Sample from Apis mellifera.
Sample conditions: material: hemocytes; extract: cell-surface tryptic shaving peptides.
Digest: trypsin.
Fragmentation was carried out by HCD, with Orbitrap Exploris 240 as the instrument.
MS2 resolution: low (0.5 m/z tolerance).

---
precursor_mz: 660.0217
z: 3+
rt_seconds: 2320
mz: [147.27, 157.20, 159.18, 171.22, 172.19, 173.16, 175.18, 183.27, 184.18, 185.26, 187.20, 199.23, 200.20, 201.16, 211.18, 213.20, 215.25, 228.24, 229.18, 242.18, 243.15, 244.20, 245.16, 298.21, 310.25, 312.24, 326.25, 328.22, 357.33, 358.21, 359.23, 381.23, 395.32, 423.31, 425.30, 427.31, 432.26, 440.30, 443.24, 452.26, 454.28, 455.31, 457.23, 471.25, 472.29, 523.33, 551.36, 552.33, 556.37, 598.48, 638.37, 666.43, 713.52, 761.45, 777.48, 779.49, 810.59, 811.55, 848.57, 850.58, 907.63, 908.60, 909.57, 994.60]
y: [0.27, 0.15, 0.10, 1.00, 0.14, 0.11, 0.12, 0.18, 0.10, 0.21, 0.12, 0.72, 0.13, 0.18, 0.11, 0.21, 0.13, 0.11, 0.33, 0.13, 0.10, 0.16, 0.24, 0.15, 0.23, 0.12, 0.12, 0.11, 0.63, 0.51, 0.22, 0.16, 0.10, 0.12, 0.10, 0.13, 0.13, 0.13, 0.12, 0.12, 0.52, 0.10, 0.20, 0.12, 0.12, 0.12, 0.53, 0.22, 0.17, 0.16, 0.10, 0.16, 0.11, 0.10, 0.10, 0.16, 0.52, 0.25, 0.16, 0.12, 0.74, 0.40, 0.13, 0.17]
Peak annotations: 147.27 -> y1 +K; 357.33 -> y3 +PL; 598.48 -> y5 +LQ; 713.52 -> y6 +D; 810.59 -> y7 +P; 907.63 -> y8 +P; 454.28 -> y8++; 994.60 -> y9 +S; 199.23 -> b2 +VV; 312.24 -> b3 +L; 427.31 -> b4 +D; 556.37 -> b5 +E; 171.22 -> a2; 908.60 -> y8 13C
Possible peptides: {"VVLDEINNSSPPDLQPLK": 0.99}
Monoisotopic mass: 1977.0419 Da
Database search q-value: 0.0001
Source protein: Coatomer subunit epsilon (LOC107965192, A0A7M7IPN1)
Organism: Apis mellifera